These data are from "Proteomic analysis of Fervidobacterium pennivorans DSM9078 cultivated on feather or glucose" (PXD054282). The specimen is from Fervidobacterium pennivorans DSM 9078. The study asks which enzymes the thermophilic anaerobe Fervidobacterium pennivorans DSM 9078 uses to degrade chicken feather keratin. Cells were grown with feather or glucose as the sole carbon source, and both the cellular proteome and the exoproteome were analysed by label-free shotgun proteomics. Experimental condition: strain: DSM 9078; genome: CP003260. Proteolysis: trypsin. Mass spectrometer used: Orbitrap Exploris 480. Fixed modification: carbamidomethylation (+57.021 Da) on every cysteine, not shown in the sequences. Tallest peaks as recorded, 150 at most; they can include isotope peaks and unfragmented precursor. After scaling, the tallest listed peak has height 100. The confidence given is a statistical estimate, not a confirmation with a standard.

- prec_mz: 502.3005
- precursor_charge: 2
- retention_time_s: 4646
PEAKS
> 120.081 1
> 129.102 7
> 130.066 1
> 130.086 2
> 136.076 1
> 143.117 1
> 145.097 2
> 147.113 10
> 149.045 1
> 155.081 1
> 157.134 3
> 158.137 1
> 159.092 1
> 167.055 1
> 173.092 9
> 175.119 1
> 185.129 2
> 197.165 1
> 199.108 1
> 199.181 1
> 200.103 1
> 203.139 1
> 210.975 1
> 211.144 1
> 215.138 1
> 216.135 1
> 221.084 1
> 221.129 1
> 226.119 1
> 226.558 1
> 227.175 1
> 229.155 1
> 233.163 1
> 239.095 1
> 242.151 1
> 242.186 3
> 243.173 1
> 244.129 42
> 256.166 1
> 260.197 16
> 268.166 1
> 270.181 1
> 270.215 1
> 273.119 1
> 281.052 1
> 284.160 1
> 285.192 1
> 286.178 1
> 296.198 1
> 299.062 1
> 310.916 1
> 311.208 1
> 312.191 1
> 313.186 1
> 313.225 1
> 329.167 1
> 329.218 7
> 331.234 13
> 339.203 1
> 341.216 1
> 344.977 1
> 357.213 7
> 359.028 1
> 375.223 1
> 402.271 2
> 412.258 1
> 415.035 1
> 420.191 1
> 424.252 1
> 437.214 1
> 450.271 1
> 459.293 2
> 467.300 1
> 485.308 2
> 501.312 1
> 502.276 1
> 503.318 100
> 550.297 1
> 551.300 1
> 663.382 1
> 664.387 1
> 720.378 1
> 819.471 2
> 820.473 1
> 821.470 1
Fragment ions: a2 = 157.134, y7 = 819.471, b2 = 185.129, y5 = 663.382, y7 M+1 = 820.473, y1 = 175.119, F immonium = 120.081, y4 = 550.297, b3 = 242.151, y5 M+1 = 664.387, a4 = 313.225, y3 = 437.214, b4 = 341.216, y7 M+2 = 821.470, y3-NH3 = 420.191, y4 M+1 = 551.300, a2 M+1 = 158.137, y2-NH3 = 273.119
Proposed peptides:
  AIGVILFDR | 90%
Error: +0.2 ppm